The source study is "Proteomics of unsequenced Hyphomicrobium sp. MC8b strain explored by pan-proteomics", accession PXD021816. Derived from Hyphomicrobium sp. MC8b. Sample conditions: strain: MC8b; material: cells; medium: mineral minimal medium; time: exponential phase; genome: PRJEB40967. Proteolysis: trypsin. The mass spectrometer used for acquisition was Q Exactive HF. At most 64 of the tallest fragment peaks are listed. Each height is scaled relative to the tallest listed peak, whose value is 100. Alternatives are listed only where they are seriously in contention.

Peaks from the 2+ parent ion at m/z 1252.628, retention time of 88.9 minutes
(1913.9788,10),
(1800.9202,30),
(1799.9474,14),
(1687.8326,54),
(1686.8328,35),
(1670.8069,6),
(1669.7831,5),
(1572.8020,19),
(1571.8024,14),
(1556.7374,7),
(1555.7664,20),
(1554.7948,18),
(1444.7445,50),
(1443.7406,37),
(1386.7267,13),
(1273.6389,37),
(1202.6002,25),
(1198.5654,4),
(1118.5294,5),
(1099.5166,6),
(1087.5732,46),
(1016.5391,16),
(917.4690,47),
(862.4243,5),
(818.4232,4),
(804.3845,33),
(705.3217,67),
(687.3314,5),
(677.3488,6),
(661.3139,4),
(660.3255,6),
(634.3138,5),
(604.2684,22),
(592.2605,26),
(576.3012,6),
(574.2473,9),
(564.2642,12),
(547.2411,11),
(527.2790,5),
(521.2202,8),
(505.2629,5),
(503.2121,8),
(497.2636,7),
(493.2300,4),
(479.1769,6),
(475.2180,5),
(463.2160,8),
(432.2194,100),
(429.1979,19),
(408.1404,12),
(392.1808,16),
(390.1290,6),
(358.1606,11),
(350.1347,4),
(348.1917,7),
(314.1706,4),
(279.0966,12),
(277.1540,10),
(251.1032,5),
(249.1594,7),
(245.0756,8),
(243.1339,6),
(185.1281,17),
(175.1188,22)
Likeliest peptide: ALEDYLIDQGLADAVLVTGDGAER
Estimated probability: 0.99
PTMs: none | Elemental formula: C108H174N28O40 | Calculated mass: 2503.2442 Da | Bonds covered: 19 of 23 | Measured neutral mass: 2503.241 Da
Ion assignments:
ion	m/z
y1	175.12
y4	432.22
y5	547.24
y6	604.27
y7	705.32
y8	804.38
y9	917.47
y10	1016.54
y11	1087.57
y12	1202.60
y13	1273.64
y14	1386.73
y15	1443.74
y16	1571.80
y17	1686.83
b2	185.13
b3	314.17
b4	429.20
b5	592.26
b7	818.42
b10	1118.53
b17	1799.95
b5-H2O	574.25
b6-H2O	687.33
a5	564.26
int LE	243.13
int ED	245.08
int YL-CO	249.16
int DY-CO	251.10
int YL	277.15
int DY	279.10
int LED	358.16
int EDY-H2O	390.13
int DYL	392.18
int EDY	408.14
int DYLI	505.26
int LEDY	521.22
y15 isotope	1444.74
y16 isotope	1572.80
y17 isotope	1687.83